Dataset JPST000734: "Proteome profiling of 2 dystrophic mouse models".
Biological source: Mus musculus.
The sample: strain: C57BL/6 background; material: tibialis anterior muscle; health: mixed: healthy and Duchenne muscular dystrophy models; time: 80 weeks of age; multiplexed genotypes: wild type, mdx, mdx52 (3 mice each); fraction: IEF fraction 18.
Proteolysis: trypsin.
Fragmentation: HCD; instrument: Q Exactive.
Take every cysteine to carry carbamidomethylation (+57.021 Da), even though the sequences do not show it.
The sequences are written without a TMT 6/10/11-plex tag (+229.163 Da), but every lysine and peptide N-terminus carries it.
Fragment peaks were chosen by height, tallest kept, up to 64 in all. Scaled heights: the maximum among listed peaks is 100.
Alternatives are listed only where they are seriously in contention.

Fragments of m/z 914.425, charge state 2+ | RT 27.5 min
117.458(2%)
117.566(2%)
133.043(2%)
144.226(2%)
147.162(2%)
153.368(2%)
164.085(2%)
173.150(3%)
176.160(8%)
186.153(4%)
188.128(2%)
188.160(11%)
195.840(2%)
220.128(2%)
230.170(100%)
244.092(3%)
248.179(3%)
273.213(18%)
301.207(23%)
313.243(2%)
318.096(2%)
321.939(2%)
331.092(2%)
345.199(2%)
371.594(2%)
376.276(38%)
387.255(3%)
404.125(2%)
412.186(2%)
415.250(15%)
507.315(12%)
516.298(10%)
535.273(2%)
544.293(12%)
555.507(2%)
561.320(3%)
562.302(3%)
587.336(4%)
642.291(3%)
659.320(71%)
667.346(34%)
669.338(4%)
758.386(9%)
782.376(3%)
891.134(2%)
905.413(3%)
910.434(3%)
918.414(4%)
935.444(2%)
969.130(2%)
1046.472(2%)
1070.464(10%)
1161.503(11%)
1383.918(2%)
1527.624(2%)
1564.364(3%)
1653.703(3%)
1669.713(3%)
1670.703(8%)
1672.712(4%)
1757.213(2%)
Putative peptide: ANEDVCQDCMK
Match probability: 99%
Modified residues: only the fixed ones
Molecular formula: C67[13C]8H124N18[15N]2O26S3
Calculated monoisotopic mass: 1826.8367 Da
Matched intensity: 78%
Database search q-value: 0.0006
Measured neutral mass: 1826.835 Da
Stretches of unproven order: none
Ions assigned:
117.458(2%) ?
117.566(2%) ?
133.043(2%) C(cam) immonium
144.226(2%) ?
147.162(2%) ?
153.368(2%) ?
164.085(2%) ?
173.150(3%) ?
176.160(8%) ?
186.153(4%) ?
188.128(2%) ?
188.160(11%) ?
195.840(2%) ?
220.128(2%) ?
230.170(100%) tag ion
244.092(3%) NE internal
248.179(3%) ?
273.213(18%) a1
301.207(23%) b1
313.243(2%) ?
318.096(2%) ?
321.939(2%) ?
331.092(2%) ?
345.199(2%) ?
371.594(2%) ?
376.276(38%) y1
387.255(3%) a2
404.125(2%) CQD internal
412.186(2%) ?
415.250(15%) b2
507.315(12%) y2
516.298(10%) a3
535.273(2%) ?
544.293(12%) b3
555.507(2%) ?
561.320(3%) ?
562.302(3%) ?
587.336(4%) ?
642.291(3%) b4-17
659.320(71%) b4
667.346(34%) y3
669.338(4%) ?
758.386(9%) b5
782.376(3%) y4
891.134(2%) ?
905.413(3%) parent-18^2
910.434(3%) y5
918.414(4%) b6
935.444(2%) ?
969.130(2%) ?
1046.472(2%) b7
1070.464(10%) y6
1161.503(11%) b8
1383.918(2%) ?
1527.624(2%) ?
1564.364(3%) ?
1653.703(3%) ?
1669.713(3%) ?
1670.703(8%) ?
1672.712(4%) ?
1757.213(2%) ?